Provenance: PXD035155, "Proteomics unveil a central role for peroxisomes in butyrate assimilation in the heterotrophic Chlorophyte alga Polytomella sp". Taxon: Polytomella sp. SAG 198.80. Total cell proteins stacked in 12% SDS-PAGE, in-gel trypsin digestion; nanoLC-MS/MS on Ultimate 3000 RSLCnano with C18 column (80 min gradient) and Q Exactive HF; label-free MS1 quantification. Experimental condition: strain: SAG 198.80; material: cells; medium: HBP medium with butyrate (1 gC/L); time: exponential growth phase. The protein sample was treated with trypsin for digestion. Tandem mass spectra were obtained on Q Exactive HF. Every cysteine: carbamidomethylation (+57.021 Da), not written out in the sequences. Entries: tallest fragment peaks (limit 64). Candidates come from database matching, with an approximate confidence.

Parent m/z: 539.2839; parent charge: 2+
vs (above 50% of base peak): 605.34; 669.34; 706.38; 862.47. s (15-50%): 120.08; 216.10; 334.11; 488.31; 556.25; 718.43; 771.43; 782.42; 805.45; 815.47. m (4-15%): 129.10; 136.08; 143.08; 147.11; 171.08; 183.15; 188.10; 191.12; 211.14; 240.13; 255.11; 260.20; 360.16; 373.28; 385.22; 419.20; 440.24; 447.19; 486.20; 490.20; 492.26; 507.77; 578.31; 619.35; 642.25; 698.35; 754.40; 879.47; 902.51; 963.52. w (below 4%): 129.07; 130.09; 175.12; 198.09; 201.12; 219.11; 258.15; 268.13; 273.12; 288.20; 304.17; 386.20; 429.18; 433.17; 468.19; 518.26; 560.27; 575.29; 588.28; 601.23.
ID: NTGVSMDILK
Probability correct: 99%
Formula: C45H80N12O16S; Monoisotopic mass: 1076.5536 Da; Precursor mass error: -0.3 ppm; Share of listed intensity explained: 43%; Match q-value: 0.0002; Source protein: 2-oxoglutarate dehydrogenase, mitochondrial (PPAR00522_LOCUS21743, A0A7S0YTI5); Residues: 588-597; Observed mass: 1076.553 Da; Residues whose order the peaks leave open: none
Peak assignments: y1 = 147.11, y2 = 260.20, y3 = 373.28, y4 = 488.31, y5 = 619.35, y6 = 706.38, y7 = 805.45, y8 = 862.47, y9 = 963.52, b2 = 216.10, b3 = 273.12, y1-18 = 129.10, y1-17 = 130.09, b2-18 = 198.09, b3-18 = 255.11, a2 = 188.10, int(TGV-18) = 240.13, int(TGV) = 258.15, int(SMD) = 334.11, int(MDI) = 360.16, int(SMDI) = 447.19